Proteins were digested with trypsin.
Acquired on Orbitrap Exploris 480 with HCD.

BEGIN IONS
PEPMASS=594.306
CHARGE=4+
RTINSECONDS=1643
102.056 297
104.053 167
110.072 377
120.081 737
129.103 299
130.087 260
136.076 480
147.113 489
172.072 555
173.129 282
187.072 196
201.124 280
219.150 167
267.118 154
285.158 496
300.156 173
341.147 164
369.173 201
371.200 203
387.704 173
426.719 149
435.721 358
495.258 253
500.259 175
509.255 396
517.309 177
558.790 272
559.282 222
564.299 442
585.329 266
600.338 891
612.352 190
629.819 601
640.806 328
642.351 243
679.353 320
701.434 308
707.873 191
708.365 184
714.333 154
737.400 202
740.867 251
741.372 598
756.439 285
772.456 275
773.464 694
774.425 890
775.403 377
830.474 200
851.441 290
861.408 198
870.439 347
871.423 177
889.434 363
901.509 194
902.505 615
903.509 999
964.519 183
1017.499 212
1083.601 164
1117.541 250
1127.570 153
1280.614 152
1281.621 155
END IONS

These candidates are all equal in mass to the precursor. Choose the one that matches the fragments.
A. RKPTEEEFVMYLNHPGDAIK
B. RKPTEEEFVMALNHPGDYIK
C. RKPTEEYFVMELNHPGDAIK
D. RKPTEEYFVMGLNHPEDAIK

A. The b and y ions that match come to 15 for A, 12 for B, 8 for C and 4 for D.

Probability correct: 99%
Ion assignments:
* 102.056 = immonium E
* 104.053 = immonium M
* 110.072 = immonium H
* 120.081 = immonium F
* 129.103 = y1-H2O
* 130.087 = y1-NH3
* 136.076 = immonium Y
* 147.113 = y1
* 341.147 = internal-PGDA
* 371.200 = b6^2+
* 426.719 = b7-H2O^2+
* 435.721 = b7^2+
* 509.255 = b8^2+
* 558.790 = b9^2+
* 564.299 = y10^2+
* 600.338 = y6
* 612.352 = b5
* 629.819 = y11^2+
* 679.353 = y12^2+
* 737.400 = y7
* 851.441 = y8
* 870.439 = b7
* 964.519 = y9
* 1017.499 = b8
Likely interfering peptide: ADISIYDIDPEEKSGK [z=3] - b2 187.072, b3 300.156, y8 889.434, y10 1117.541, y11 1280.614